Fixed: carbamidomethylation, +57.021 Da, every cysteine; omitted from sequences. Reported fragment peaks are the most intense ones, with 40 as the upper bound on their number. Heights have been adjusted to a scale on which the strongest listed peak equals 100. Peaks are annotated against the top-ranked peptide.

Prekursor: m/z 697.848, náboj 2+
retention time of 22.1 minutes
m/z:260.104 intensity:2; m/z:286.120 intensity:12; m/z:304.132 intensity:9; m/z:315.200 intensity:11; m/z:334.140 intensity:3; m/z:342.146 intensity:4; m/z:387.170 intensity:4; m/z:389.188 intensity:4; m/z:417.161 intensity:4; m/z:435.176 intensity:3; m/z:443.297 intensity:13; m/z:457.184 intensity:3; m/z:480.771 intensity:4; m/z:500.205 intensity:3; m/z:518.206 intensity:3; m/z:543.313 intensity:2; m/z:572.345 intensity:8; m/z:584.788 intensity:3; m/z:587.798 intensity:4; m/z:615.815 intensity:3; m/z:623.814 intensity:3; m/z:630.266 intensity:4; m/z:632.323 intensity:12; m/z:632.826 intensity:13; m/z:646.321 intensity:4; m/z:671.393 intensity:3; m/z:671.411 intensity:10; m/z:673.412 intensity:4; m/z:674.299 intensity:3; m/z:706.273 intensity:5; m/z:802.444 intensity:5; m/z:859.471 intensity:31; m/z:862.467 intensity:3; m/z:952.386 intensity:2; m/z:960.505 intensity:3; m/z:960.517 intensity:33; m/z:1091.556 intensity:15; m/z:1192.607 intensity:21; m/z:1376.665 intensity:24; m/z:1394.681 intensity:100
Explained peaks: 315.200 = y3; 443.297 = y4; 572.345 = y5; 671.411 = y6; 802.444 = y7; 859.471 = y8; 960.517 = y9; 480.771 = y9(2+); 1091.556 = y10; 1192.607 = y11; 632.323 = y12(2+); 304.132 = b3; 435.176 = b4; 952.386 = b9; 587.798 = y11-H2O(2+); 623.814 = y12-NH3(2+); 286.120 = b3-H2O; 417.161 = b4-H2O; 518.206 = b5-H2O; 706.273 = b7-H2O; 1394.681 = prec; 334.140 = int(TMT); 389.188 = int(TGMV); 632.826 = y12(2+) M+1
Peptide candidates:
- MATMTGMVEKPAK [confident]
Mods: none
Formula: C58H103N15O18S3
Matched intensity: 82%
Backbone bonds with an ion: 10 of 12
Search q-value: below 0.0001

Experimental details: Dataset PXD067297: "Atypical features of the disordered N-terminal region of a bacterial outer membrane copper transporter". The sample originates from Caulobacter vibrioides NA1000. Caulobacter vibrioides strains with mutated or truncated PcoB (outer membrane copper transporter) and PcoA were compared by proteomics of periplasmic/outer membrane fractions. The study asks how the PcoB N-terminal domain affects PcoA and PcoB abundance and stability. Conditions of this sample: strain: NA1000; medium: PYE. Proteins were cut into peptides with trypsin. Data acquired on timsTOF Pro.